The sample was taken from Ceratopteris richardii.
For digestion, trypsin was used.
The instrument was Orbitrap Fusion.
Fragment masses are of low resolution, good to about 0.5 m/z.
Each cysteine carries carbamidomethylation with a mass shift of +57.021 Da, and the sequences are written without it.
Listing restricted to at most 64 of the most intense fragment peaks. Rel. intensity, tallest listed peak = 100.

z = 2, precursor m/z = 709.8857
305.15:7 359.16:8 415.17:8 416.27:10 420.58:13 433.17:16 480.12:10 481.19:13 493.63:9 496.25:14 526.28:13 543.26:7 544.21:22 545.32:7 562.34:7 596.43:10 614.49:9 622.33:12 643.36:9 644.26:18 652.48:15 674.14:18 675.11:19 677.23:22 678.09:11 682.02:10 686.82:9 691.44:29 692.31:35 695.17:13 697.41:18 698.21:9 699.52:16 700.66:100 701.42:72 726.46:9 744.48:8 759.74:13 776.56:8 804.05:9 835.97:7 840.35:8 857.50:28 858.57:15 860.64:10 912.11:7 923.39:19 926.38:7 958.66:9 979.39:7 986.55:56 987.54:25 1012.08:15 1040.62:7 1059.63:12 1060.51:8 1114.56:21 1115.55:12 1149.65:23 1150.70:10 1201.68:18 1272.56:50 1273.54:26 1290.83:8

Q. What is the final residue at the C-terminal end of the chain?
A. Lysine (K)

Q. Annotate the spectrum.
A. [(305.15, "y3"), (415.17, "y4-H2O"), (416.27, "y4-NH3"), (433.17, "y4"), (496.25, "b4"), (544.21, "y5-H2O"), (562.34, "y5"), (643.36, "b5"), (675.11, "y6"), (700.66, "precursor-H2O^2"), (726.46, "b6-H2O"), (744.48, "b6"), (776.56, "y7"), (840.35, "b7-NH3"), (857.50, "b7"), (858.57, "b7+i"), (923.39, "y8"), (986.55, "b8"), (987.54, "b8+i"), (1114.56, "b9"), (1115.55, "b9+i"), (1149.65, "y10"), (1150.70, "y10+i"), (1201.68, "b10"), (1272.56, "b11"), (1273.54, "b11+i")]

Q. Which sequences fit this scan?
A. RLPEFTLEQSAK (prob. 99%)

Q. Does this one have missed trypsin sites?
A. 1, C-terminal to R1.

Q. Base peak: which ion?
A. The peak at m/z 700.66 is the ion precursor-H2O^2, which here means the whole peptide after loss of water.